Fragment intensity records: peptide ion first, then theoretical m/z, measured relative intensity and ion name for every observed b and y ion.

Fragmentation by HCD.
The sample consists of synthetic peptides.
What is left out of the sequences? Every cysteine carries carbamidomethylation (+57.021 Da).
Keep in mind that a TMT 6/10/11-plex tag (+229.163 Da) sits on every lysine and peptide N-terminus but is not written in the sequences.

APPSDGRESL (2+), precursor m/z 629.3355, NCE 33
132.102	1	y1
219.134	5	y2
301.207	100	b1
348.177	1	y3
398.260	6	b2
430.709	5	y8++
455.751	15	b7++
479.235	43	y9++
520.272	9	b8++
561.299	73	y5
563.788	9	b9++
582.345	4	b4
697.372	52	b5
754.393	3	b6
763.358	2	y7
860.411	8	y8
957.464	75	y9

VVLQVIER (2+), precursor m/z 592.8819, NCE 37
175.119	76	y1
304.162	7	y2
329.239	44	b1
417.246	5	y3
428.307	37	b2
516.314	8	y4
541.391	39	b3
644.373	14	y5
669.450	100	b4
757.457	29	y6
768.518	75	b5
856.525	74	y7
881.602	24	b6
1010.645	22	b7

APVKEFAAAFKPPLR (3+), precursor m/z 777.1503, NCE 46
175.119	76	y1
288.203	5	y2
301.207	100	b1
385.256	10	y3
398.260	19	b2
427.797	8	b4++
482.309	83	y4
492.318	25	b5++
497.328	15	b3
565.852	12	b6++
601.371	16	b7++
636.889	14	b8++
672.408	9	b9++
839.566	8	y5
854.586	6	b4
917.061	7	y12++
986.635	12	y6
1057.672	13	y7
1128.709	14	y8
1130.697	4	b6
1199.746	10	y9
1201.734	5	b7
1346.815	10	y10
1475.857	4	y11

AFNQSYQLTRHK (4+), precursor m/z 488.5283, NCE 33
257.171	2	y2++
301.207	31	b1
335.222	2	y3++
337.880	1	y6+++
376.276	11	y1
385.745	18	y4++
392.235	4	y7+++
421.245	2	y8+++
442.287	52	y5++
448.276	46	b2
506.317	100	y6++
513.335	7	y2
562.319	33	b3
587.848	92	y7++
631.364	66	y8++
690.377	12	b4
695.394	5	y9++
777.409	7	b5
940.473	1	b6

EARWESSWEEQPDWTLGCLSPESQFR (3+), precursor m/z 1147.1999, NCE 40
175.119	73	y1
293.679	9	b3++
322.187	20	y2
359.213	40	b1
382.190	6	y6++
430.250	15	b2
450.246	14	y3
451.240	25	b5++
494.756	7	b6++
537.278	89	y4
538.272	52	b7++
562.264	7	y9++
586.351	26	b3
631.312	22	b8++
666.321	12	y5
695.833	68	b9++
760.354	58	b10++
763.373	98	y6
772.430	7	b4
824.384	46	b11++
850.405	75	y7
901.473	25	b5
930.424	33	b13++
963.489	36	y8
988.505	8	b6
1075.537	22	b7
1123.520	26	y9
1180.542	100	y10
1261.616	18	b8
1293.626	39	y11
1390.659	15	b9
1394.673	27	y12
1519.702	16	b10
1580.753	11	y13

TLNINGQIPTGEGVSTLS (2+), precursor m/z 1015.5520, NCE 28
219.134	3	y2
407.214	2	y4
444.302	2	b2
558.345	3	b3
563.304	1	y6
671.429	5	b4
749.368	2	y8
785.472	5	b5
947.468	28	y10
970.552	27	b7
1060.552	2	y11
1083.636	100	b8
1281.736	4	b10
1338.758	1	b11
1467.800	4	b12
1524.822	2	b13
1623.890	2	b14

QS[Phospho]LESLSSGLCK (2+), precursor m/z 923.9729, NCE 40
358.229	100	b1
376.276	100	y1
525.227	6	b2
536.306	79	y2
649.390	20	y3
706.412	34	y4
793.444	41	y5
880.476	56	y6
993.560	18	y7
1080.592	26	y8
1209.635	15	y9
1322.719	10	y10